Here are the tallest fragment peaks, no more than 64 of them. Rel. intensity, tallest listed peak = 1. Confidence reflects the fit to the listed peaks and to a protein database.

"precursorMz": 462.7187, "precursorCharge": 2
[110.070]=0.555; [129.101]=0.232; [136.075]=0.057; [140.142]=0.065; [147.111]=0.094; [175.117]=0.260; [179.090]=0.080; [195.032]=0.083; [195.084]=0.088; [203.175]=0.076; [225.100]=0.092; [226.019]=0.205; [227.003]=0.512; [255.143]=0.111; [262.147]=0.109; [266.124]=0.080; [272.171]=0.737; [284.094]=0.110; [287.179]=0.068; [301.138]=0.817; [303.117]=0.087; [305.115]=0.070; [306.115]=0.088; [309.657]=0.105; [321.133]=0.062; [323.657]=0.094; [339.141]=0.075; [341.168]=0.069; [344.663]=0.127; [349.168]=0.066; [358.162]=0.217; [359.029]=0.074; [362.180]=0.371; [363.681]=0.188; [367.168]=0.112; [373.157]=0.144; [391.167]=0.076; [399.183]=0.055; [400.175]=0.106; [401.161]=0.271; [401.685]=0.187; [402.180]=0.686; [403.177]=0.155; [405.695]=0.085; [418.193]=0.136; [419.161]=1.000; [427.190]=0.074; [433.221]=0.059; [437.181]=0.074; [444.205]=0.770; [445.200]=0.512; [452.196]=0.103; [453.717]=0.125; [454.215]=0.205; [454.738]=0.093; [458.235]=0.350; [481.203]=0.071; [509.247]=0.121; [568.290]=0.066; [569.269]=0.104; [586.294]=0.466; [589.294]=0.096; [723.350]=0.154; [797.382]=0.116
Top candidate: NSHQGEPR
Assignment confidence: confident, 99%
Modifications: none
Elemental formula: C36H57N15O14
Precursor error: +2.1 ppm
Bond coverage: 6 of 7
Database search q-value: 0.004
From protein: Keratin, type I cytoskeletal 10 (KRT10, P13645)
Location: 187-194
Protein's organism: Homo sapiens
Measured neutral mass: 923.423 Da
Order taken from the database: G5-E6
Fragment annotation: y1 = 175.117, y2 = 272.171, y4 = 458.235, y5 = 586.294, y6 = 723.350, y6^2 = 362.180, y7^2 = 405.695, b3 = 339.141, y2-NH3 = 255.143, y5-H2O = 568.290, y5-NH3 = 569.269, b3-H2O = 321.133, b4-H2O^2 = 225.100, parent-H2O^2 = 453.717, imm(H) = 110.070

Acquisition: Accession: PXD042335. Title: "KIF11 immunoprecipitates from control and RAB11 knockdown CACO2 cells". The sample was obtained from Homo sapiens. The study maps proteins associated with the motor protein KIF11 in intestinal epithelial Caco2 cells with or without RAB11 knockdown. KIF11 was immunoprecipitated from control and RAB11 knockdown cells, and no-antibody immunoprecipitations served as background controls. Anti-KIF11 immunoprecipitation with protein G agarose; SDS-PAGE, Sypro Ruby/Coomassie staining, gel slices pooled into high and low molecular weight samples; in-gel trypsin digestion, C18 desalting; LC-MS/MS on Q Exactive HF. Sample conditions: strain: Caco2; material: cell lysate immunoprecipitate. The proteins had been digested by trypsin. MS/MS on Q Exactive HF, fragmentation by HCD.